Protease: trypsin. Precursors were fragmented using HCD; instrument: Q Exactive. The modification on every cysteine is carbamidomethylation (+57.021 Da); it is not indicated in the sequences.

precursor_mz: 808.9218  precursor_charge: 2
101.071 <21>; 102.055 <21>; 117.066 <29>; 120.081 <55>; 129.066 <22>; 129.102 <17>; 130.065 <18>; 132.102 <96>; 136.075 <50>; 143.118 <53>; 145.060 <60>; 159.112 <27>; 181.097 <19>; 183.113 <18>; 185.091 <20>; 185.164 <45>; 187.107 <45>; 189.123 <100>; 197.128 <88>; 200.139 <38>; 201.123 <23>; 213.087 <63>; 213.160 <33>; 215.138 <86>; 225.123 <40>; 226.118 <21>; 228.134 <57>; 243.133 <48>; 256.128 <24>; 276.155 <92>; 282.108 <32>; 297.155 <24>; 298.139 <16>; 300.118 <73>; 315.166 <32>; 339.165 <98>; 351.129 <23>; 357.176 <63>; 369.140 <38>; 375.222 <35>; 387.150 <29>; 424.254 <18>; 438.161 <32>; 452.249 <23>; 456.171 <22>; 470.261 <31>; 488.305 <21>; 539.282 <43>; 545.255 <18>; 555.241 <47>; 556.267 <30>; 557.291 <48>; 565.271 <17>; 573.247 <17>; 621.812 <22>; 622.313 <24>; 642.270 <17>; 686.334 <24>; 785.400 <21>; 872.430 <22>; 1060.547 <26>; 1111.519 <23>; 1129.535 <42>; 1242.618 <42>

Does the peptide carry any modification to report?
No, none.

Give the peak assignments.
132.102 (y1 +L) | 189.123 (y2 +G) | 276.155 (y3 +S) | 375.222 (y4 +V) | 488.305 (y5 +I) | 1060.547 (y11) | 243.133 (b2 +EI) | 357.176 (b3 +N) | 470.261 (b4 +L) | 557.291 (b5 +S) | 1129.535 (b11) | 1242.618 (b12 +I) | 225.123 (b2-H2O) | 339.165 (b3-H2O) | 452.249 (b4-H2O) | 539.282 (b5-H2O) | 1111.519 (b11-H2O) | 102.055 (a1) | 215.138 (a2) | 117.066 (internal SG-CO) | 145.060 (internal SG) | 159.112 (internal SV-CO) | 183.113 (internal LS-H2O) | 185.091 (internal SP) | 185.164 (internal VI-CO) | 187.107 (internal SV) | 200.139 (internal IN-CO) | 201.123 (internal LS) | 213.087 (internal PD) | 213.160 (internal VI) | 228.134 (internal IN) | 282.108 (internal SPD-H2O) | 297.155 (internal NLS-H2O) | 300.118 (internal SPD) | 315.166 (internal NLS) | 387.150 (internal SPDS) | 573.247 (internal PDSSSV)

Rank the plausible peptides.
EINLSPDSSSVIVSGL
P(correct): 99%

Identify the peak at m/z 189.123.
At m/z 189.123 the ion is y2, which denotes the last 2 residues (GL), charge 1+.

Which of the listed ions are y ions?
y1, y2, y3, y4, y5 and y11.